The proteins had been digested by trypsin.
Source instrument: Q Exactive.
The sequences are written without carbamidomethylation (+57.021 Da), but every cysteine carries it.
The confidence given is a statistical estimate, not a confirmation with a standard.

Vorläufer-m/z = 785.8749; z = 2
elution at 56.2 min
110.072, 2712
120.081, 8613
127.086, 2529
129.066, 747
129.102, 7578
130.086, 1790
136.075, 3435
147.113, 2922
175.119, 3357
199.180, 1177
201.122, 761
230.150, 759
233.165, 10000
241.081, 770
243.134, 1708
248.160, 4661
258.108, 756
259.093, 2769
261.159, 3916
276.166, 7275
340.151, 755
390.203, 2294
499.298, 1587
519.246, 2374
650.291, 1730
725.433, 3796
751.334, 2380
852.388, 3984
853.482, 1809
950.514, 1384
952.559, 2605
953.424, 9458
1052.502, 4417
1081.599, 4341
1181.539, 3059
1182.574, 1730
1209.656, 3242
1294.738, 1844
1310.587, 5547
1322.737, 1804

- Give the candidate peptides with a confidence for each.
  FIEEVTTTMQDTR - 0.99

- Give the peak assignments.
  120.081 -> F immonium | 175.119 -> y1 | 201.122 -> int VT | 233.165 -> a2 | 241.081 -> int EE-H2O | 243.134 -> int IE | 259.093 -> int EE | 261.159 -> b2 | 276.166 -> y2 | 390.203 -> b3 | 519.246 -> b4 | 650.291 -> y5 | 751.334 -> y6 | 852.388 -> y7 | 953.424 -> y8 | 1052.502 -> b9 | 1181.539 -> y10 | 1310.587 -> y11

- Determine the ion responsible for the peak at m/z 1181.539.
  The peak at m/z 1181.539 comes from y10, that is, the last 10 residues (EVTTTMQDTR), charge 1+.

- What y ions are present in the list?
  y1, y2, y5, y6, y7, y8, y10 and y11.

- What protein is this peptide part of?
  C1q domain-containing protein (DPMN_162616, A0A9D4IUK5), residues 280 to 292.